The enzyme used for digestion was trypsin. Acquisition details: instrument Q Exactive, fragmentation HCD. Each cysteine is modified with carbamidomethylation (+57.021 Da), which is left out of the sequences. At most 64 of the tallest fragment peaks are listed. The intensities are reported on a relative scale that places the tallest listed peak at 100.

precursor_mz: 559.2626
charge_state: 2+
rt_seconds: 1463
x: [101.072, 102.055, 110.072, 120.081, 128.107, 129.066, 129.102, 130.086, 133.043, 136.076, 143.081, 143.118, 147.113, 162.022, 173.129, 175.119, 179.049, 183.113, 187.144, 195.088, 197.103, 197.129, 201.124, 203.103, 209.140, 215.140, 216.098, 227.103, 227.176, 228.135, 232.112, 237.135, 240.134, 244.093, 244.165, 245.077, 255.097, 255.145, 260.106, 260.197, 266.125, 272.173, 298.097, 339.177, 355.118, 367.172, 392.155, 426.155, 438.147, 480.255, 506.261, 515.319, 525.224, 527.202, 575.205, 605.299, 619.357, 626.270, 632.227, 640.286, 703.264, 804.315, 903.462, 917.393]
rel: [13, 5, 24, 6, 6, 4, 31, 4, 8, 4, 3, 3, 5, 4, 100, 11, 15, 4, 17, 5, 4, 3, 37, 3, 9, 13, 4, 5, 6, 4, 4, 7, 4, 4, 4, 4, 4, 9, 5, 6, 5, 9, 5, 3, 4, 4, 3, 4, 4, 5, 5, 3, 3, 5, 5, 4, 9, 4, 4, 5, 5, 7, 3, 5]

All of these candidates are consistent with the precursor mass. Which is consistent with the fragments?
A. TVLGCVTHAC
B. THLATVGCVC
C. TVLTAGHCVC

Candidate C. How many b and y ions match? 4 for A, 2 for B and 8 for C.

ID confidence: confident
Peak assignments: 179.049 (y1) | 438.147 (y3) | 575.205 (y4) | 632.227 (y5) | 703.264 (y6) | 804.315 (y7) | 917.393 (y8) | 201.124 (b2) | 260.106 (y2-18) | 183.113 (b2-18) | 173.129 (a2) | 266.125 (internal-AGH) | 355.118 (internal-GHC) | 367.172 (internal-TAGH) | 426.155 (internal-AGHC) | 110.072 (imm H) | 133.043 (imm C(cam))